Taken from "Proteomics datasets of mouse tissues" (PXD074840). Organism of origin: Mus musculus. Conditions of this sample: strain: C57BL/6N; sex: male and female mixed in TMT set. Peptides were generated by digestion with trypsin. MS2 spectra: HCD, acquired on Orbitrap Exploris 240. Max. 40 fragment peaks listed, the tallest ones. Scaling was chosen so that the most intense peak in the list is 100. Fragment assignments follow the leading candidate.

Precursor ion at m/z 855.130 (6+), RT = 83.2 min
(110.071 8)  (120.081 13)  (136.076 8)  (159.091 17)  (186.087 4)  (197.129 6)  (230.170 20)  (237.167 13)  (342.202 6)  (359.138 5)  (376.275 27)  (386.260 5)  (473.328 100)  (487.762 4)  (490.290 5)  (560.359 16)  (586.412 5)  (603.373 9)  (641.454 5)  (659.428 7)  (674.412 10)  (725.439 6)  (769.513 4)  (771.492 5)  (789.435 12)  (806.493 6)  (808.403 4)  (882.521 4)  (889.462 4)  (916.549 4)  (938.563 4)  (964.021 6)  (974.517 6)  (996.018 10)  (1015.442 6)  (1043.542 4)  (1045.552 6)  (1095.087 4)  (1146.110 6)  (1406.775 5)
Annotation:
ion	m/z
y_1 +K[+229.1629]	376.275
y_2 +P	473.328
y_2^2+	237.167
y_3 +L	586.412
y_5 +GQ	771.492
y_12^2+	938.563
b_2 +[+229.1629]-M[+15.9949]L	490.290
b_3 +L	603.373
b_4 +A	674.412
b_5 +D	789.435
b_7 +QG	974.517
b_13^2+	996.018
b_14^2+ +V	1045.552
b_15^2+ +V	1095.087
b_5-64	725.439
internal QG	186.087
internal PTC[+57.0215]	359.138
internal GLLK[+229.1629]	641.454
imm. Y	136.076
imm. W	159.091
tag ion	230.170
Candidate: [+229.1629]-M[+15.9949]LLADQGQSWK[+229.1629]EEVVTIDTWM[+15.9949]QGLLK[+229.1629]PTC[+57.0215]LYGQLPK[+229.1629] - probable, 90%
Chemical formula: C220[13C]16H378N50[15N]4O65S3
Calculated monoisotopic mass: 5124.7513 Da
Explained intensity: 70%
Cleavages seen: 13 of 35
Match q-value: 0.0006